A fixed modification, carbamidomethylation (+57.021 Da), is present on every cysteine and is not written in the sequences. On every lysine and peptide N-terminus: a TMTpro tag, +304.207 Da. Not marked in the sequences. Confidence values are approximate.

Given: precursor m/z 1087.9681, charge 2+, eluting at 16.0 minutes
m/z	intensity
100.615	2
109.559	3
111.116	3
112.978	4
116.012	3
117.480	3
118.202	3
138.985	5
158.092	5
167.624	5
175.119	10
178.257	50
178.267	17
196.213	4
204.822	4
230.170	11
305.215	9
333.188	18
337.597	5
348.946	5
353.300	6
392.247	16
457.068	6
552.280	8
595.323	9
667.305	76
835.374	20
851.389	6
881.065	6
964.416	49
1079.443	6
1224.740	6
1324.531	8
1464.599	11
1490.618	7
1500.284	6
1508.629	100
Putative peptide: SCDPSGSTDECNVETGR
Confidence in the match: high
Mods: only the fixed ones
Monoisotopic mass: 2173.9177 Da
Precursor error: +1.8 ppm
Share of listed intensity explained: 64%
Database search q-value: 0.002
From protein: Laminin subunit gamma-1 (Lamc1, F8VQJ3)
Residues: 444-460
Precursor neutral mass: 2173.922 Da
Stretches of unproven order: P4-S5, G6-T8, C11-E14, T15-G16
Explained peaks: 158.092 = y1-NH3 | 175.119 = y1 | 305.215 = tag ion | 333.188 = y3 | 392.247 = b1 | 552.280 = b2 | 667.305 = b3 | 835.374 = y7 | 851.389 = b5 | 964.416 = y8 | 1079.443 = y9 | 1490.618 = y14-H2O | 1508.629 = y14

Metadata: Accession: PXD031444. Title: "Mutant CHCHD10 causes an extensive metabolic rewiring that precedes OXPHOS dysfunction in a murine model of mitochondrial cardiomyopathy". The biological material was derived from Mus musculus. The sample: material: heart. The proteins underwent trypsin digestion. Instrument and fragmentation method: Orbitrap Fusion Lumos, HCD.